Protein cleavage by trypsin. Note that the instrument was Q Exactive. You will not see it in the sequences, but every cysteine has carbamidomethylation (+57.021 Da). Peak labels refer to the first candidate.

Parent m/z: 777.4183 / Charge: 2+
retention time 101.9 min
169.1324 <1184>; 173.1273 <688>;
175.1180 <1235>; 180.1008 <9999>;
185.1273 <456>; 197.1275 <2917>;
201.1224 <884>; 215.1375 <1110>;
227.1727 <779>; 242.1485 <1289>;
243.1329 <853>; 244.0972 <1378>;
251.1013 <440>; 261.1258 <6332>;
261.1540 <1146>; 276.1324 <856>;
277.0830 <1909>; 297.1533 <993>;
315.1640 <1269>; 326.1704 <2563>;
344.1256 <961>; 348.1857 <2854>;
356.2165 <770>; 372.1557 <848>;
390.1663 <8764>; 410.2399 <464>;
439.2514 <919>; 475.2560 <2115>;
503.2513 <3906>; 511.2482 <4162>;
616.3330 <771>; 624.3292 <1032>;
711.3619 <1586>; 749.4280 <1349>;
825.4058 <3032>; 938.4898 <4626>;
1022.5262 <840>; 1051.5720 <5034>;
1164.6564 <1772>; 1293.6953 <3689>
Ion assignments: none
Ranked matches: unassigned
Precursor neutral mass: 1552.822 Da